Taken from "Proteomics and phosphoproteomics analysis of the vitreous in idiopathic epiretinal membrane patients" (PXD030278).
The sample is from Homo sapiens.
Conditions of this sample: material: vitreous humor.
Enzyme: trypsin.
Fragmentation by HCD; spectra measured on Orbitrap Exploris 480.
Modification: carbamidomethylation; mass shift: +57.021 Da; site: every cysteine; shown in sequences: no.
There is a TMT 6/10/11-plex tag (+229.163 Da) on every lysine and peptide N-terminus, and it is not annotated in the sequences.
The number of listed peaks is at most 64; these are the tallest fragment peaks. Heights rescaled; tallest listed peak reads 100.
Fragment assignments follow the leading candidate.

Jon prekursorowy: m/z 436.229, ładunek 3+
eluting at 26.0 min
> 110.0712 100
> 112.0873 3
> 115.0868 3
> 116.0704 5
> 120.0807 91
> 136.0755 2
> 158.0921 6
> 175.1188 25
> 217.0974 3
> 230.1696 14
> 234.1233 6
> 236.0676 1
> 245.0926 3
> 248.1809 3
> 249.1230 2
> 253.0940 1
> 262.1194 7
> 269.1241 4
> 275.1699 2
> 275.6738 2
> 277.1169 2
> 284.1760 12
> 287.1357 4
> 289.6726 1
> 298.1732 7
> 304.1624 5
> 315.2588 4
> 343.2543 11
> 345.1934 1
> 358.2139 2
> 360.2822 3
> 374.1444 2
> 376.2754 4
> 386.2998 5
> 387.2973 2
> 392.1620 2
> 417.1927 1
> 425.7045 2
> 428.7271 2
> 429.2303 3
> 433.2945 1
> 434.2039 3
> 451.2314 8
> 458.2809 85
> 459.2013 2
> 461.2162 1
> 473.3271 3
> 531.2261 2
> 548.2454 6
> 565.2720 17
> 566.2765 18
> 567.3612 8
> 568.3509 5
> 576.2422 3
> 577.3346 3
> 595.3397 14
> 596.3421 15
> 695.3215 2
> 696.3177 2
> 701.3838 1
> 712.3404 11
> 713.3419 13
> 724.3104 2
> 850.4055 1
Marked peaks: 175.12 y1, 304.16 y2, 451.23 y3, 565.27 y4, 712.34 y5, 343.25 b1, 458.28 b2, 595.34 b3, 298.17 b3^2, 428.73 b5^2, 158.09 y1-NH3, 287.14 y2-NH3, 434.20 y3-NH3, 548.25 y4-NH3, 577.33 b3-H2O, 315.26 a1, 234.12 int(FN-CO), 249.12 int(FE-CO), 253.09 int(DH), 262.12 int(FN), 277.12 int(FE), 110.07 immonium H, 112.09 immonium R-NH3, 120.08 immonium F, 230.17 whole tag
Shortlist:
#1 LDHFNFER - almost certain, 99%
PTMs: only the fixed ones
Molecular formula: C57[13C]4H88N15[15N]O16
From protein: Dipeptidyl peptidase 2 (DPP7, Q9UHL4)
Organism: Homo sapiens
Order not shown by the fragments: none